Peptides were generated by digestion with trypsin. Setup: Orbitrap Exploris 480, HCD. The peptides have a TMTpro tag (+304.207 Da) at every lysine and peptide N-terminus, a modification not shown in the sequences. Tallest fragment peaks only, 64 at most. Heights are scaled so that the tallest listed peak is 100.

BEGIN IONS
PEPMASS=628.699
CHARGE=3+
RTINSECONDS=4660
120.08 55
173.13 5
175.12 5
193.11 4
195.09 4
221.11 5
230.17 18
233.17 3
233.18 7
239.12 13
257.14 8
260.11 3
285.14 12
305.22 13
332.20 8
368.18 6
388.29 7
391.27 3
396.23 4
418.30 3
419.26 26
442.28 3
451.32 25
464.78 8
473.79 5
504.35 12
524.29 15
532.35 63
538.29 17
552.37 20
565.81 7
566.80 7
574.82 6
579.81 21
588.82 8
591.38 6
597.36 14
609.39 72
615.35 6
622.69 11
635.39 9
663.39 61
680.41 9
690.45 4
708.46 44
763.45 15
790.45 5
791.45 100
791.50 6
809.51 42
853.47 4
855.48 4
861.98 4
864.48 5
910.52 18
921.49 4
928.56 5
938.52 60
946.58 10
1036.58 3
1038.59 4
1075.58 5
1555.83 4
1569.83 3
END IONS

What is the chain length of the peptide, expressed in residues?
The peptide is 11 residues long.

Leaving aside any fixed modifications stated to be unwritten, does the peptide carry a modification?
The answer is no.

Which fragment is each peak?
451.32 y1, 552.37 y2, 609.39 y3, 708.46 y4, 809.51 y5, 946.58 y6, 473.79 y6 2+, 419.26 b1, 532.35 b2, 663.39 b3, 791.45 b4, 938.52 b5, 1075.58 b6, 538.29 b6 2+, 588.82 b7 2+, 591.38 y3-H2O, 690.45 y4-H2O, 791.50 y5-H2O, 928.56 y6-H2O, 464.78 y6-H2O 2+, 921.49 b5-NH3, 579.81 b7-H2O 2+, 391.27 a1, 504.35 a2, 635.39 a3, 763.45 a4, 910.52 a5, 622.69 precursor-H2O 3+, 221.11 internal HT-H2O, 239.12 internal HT, 257.14 internal FH-CO, 260.11 internal MQ, 285.14 internal FH, 120.08 imm. F, 305.22 intact tag

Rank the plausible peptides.
NLMQFHTVGTK
Match probability: 0.99
Next best: -

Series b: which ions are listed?
b1, b2, b3, b4, b5, b6 and b7.

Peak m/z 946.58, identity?
The signal at m/z 946.58 corresponds to y6, namely the last 6 residues (HTVGTK), charge 1+.